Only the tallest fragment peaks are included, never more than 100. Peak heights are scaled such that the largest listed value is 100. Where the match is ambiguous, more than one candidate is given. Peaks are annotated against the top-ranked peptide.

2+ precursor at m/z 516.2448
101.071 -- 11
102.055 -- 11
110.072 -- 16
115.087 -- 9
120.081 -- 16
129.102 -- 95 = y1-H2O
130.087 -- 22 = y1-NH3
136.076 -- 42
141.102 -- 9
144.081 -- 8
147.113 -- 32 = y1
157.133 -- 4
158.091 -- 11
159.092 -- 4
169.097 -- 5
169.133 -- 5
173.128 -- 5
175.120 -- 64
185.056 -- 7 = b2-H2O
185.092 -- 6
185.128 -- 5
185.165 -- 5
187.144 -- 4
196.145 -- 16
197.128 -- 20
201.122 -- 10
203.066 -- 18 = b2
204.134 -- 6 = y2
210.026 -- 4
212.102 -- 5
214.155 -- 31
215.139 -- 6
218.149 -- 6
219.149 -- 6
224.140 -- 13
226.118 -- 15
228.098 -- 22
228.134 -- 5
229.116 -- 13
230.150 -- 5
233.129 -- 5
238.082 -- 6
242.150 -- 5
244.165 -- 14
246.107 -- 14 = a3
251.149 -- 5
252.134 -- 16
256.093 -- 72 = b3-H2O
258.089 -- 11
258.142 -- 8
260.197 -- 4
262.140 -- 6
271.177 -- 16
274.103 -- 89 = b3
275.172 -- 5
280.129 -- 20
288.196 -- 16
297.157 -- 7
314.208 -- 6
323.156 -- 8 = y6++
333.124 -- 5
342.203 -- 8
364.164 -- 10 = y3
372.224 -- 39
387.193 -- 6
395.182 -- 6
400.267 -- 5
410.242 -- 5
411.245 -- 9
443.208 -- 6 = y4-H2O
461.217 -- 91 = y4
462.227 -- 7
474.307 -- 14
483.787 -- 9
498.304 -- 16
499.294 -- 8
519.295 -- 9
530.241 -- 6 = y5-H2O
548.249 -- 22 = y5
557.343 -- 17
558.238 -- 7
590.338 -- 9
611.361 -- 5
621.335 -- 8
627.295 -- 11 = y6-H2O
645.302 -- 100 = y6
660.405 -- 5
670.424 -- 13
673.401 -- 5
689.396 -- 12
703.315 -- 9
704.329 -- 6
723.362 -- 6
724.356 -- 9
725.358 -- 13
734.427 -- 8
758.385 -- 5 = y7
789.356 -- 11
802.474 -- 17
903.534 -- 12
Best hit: (+27.99)-SSAIPSPC(+57.02)GK
Certainty: about even, 60%
Other contenders: SS(+27.99)AIPSPC(+57.02)GK, less likely, 15%; S(+27.99)SAIPSPC(+57.02)GK, less likely, 15%
From protein: Very long-chain specific acyl-CoA dehydrogenase, mitochondrial (Acadvl, P50544) | Organism: Mus musculus

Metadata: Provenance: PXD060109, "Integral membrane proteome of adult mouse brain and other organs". Taxonomy: Mus musculus. Conditions of this sample: genotype: wild type; material: heart; extract: integral membrane fraction (carbonate-extracted); time: adult. The proteins had been digested by trypsin.